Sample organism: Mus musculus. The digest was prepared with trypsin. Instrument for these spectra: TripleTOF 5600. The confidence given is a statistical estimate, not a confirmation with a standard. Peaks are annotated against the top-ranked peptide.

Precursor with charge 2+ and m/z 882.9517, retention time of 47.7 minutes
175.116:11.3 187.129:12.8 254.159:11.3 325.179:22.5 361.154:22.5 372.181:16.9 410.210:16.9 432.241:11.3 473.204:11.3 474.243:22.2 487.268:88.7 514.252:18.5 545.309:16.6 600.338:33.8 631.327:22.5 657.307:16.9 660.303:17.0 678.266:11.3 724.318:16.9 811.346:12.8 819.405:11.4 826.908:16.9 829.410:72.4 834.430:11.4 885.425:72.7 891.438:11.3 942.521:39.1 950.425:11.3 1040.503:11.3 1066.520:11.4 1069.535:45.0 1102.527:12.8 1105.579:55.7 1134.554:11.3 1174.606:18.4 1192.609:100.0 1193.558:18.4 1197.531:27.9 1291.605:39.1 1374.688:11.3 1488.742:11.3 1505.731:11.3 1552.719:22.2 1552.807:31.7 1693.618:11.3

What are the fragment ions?
y1+ +R (175.116); y4+ +PSQ (487.268); y5+ +L (600.338); y7+ +ND (829.410); y9+ +YL (1105.579); y10+ +S (1192.609); y14+ (1552.719); b5+ (474.243); y10-H2O+ (1174.606); y14-CH4SO+ (1488.742); internal-VGGM[Oxidation] (361.154)

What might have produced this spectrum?
LVGGM[Oxidation]VSYLNDLPSQR - 99%

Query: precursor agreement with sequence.
The calculated value is m/z 882.9511, and the resulting error is +0.7 ppm.

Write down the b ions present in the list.
b5.

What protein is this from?
Peroxisomal acyl-coenzyme A oxidase 1 (Acox1, Q9R0H0), residues 447 to 462; it is shared, with other genes numbering 2.